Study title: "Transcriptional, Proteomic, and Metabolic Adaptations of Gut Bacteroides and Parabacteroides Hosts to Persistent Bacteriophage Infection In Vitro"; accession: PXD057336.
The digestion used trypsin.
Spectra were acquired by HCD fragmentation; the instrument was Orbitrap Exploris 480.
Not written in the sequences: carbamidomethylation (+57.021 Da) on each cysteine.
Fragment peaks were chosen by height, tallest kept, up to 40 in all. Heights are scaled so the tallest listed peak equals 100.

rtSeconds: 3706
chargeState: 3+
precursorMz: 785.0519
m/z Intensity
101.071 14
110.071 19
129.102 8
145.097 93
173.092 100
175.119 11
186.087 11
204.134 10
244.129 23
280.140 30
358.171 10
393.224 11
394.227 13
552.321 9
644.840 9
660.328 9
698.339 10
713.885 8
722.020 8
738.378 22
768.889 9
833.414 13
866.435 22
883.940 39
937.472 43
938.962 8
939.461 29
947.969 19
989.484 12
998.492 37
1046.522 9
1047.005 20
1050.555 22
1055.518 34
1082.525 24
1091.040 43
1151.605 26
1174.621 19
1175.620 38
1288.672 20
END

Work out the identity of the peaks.
175.119 y1 +R
738.378 y6
866.435 y7 +Q
937.472 y8 +A
1050.555 y9 +I
1151.605 y10 +T
1288.672 y11 +H
644.840 y11^2
768.889 y13^2 +TF
833.414 y14^2 +E
883.940 y15^2 +T
947.969 y16^2 +Q
998.492 y17^2 +T
1055.518 y18^2 +N
1091.040 y19^2 +A
173.092 b2 +TA
244.129 b3 +A
358.171 b4 +N
938.962 y16-H2O^2
939.461 y16-NH3^2
989.484 y17-H2O^2
1047.005 y18-NH3^2
1082.525 y19-NH3^2
145.097 a2
186.087 internal AN
101.071 imm. Q
110.071 imm. H

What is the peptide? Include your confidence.
TAANTQTETFHTIAQGETLYR
ID confidence: 99%
Not ruled out: -

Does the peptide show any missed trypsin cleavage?
None were missed.

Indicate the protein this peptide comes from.
LysM peptidoglycan-binding domain-containing protein (DWW10_13820, A0A412Y4T7, Bacteroides intestinalis), residues 76 to 96; number of other genes with the same peptide: 4.

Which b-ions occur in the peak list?
b2, b3 and b4.